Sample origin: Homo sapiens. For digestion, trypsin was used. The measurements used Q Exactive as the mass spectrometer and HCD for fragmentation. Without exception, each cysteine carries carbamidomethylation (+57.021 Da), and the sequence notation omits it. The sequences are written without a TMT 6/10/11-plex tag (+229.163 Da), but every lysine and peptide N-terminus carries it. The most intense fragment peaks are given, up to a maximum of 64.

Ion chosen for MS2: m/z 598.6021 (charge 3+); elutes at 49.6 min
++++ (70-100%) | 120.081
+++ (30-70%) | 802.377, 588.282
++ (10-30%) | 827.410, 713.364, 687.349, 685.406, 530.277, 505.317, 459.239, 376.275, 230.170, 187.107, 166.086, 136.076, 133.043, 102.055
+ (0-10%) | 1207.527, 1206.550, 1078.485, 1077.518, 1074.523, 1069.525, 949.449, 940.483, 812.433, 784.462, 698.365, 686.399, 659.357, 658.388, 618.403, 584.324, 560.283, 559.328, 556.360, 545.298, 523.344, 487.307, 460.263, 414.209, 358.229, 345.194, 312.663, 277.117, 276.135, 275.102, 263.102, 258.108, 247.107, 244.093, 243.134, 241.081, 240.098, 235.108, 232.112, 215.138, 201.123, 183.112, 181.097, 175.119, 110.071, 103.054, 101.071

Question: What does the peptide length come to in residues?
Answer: Number of residues: 12.

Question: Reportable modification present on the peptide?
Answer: No.

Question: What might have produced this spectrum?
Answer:
- DNEVDFQEYCVF	0.99

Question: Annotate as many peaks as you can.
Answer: 166.086 (y1+); 345.194 (b1+); 459.239 (b2+); 588.282 (b3+); 687.349 (b4+); 802.377 (b5+); 949.449 (b6+); 1206.550 (b8+); 560.283 (a3+); 659.357 (a4+); 235.108 (int. DF-CO); 240.098 (int. QE-H2O); 244.093 (int. NE); 258.108 (int. QE); 263.102 (int. DF); 276.135 (int. FQ); 101.071 (imm. Q); 102.055 (imm. E); 120.081 (imm. F); 133.043 (imm. C(cam)); 136.076 (imm. Y); 230.170 (intact tag)

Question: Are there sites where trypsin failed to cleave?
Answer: Zero missed sites.

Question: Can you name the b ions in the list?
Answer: b1, b2, b3, b4, b5, b6 and b8.